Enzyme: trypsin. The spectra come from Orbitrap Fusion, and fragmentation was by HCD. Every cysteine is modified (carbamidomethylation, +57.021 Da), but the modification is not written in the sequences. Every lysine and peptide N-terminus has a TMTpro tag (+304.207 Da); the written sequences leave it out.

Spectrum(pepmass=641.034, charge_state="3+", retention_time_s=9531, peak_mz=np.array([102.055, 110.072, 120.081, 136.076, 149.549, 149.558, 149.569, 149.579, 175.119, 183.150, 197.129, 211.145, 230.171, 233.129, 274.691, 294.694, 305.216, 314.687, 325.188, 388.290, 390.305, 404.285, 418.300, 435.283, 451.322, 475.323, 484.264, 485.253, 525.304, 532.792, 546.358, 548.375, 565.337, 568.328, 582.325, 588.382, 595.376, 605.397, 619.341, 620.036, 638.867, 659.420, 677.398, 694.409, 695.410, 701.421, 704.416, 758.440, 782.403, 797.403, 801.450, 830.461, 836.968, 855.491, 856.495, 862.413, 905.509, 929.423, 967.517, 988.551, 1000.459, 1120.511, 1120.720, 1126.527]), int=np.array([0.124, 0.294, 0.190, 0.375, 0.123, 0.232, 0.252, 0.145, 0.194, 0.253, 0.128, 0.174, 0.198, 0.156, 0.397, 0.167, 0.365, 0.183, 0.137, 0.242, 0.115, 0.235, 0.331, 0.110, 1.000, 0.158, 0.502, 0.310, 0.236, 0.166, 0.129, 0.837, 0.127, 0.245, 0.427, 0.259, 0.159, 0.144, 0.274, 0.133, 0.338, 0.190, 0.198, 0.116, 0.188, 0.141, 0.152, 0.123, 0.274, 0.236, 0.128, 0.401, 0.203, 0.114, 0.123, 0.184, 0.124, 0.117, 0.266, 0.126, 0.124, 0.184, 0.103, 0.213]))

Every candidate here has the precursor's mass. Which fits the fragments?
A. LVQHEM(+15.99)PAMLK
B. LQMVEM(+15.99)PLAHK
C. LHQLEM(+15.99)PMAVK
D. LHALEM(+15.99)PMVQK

Candidate B: LQMVEM(+15.99)PLAHK. Matching the b and y ions to the spectrum gives 2 for A, 9 for B, 2 for C and 2 for D.

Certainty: secure
What each peak is: 102.055 -> imm(E); 110.072 -> imm(H); 294.694 -> y(2)++; 305.216 -> cleaved tag; 390.305 -> a(1); 418.300 -> b(1); 435.283 -> y(5)++; 451.322 -> y(1); 546.358 -> b(2); 588.382 -> y(2); 659.420 -> y(3); 677.398 -> b(3); 905.509 -> b(5); 988.551 -> b(6)-CH4SO
Probable second peptide in the scan: ENAYPWPYGSK [z=3] - 595.376 -> y(3); 619.341 -> b(3); 758.440 -> y(4); 782.403 -> b(4); 855.491 -> y(5)